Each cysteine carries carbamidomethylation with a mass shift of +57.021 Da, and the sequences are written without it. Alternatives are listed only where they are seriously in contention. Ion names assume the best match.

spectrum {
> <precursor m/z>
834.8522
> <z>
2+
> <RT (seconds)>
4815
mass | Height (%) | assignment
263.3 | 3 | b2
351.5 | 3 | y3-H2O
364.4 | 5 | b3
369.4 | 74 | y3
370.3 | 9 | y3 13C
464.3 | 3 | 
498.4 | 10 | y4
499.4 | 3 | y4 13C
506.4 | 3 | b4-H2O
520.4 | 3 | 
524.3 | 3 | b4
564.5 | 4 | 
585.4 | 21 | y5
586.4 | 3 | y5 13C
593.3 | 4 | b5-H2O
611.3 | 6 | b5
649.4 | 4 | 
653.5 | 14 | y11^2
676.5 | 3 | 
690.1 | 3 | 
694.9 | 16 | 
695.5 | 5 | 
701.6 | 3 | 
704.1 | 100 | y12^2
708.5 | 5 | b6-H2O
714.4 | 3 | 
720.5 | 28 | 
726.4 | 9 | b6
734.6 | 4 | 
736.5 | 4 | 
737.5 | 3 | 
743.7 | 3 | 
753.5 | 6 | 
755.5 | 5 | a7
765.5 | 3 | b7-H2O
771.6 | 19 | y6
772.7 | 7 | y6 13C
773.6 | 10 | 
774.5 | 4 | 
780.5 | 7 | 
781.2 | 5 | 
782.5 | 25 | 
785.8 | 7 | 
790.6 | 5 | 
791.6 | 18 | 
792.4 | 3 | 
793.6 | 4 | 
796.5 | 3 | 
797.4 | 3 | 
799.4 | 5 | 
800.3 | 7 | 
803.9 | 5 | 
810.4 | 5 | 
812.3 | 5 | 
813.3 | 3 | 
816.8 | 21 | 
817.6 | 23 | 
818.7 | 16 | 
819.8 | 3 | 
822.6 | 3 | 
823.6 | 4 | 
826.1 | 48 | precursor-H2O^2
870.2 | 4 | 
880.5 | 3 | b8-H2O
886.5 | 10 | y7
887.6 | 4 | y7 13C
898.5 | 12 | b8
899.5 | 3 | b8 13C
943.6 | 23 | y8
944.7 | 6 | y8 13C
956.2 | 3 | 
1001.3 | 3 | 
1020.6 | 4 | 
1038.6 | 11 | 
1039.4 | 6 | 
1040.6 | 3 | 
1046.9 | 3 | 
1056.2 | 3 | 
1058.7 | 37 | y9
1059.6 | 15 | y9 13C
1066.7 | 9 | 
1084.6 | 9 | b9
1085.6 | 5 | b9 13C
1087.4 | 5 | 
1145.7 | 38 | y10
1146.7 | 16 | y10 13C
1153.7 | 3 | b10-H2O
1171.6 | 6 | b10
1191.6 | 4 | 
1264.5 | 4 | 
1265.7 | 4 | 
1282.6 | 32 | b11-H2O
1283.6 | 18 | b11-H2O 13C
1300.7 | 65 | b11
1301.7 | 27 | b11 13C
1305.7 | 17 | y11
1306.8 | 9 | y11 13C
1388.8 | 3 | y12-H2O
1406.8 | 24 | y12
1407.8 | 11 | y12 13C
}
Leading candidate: YVTCSN(deam)GDWSEPPR
Probability correct: 0.99
Close rivals: -
Molecular formula: C71H101N19O26S
Matched intensity: 68%
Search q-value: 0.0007
Organism: Homo sapiens
Residues whose order the peaks leave open: Y1-V2, P12-R14

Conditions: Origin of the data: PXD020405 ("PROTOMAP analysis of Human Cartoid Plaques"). Organism of origin: Homo sapiens. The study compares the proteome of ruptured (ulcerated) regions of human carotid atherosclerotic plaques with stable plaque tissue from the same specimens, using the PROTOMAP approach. Recorded for this sample: material: carotid atherosclerotic plaque tissue; clinical group: carotid atherosclerosis; method: SDS-PAGE in-gel tryptic digest, label-free LC-MS/MS; fraction: gel band 5. Digestion protease: trypsin. The data were collected using CID fragmentation. Fragment m/z values are accurate only to about 0.5.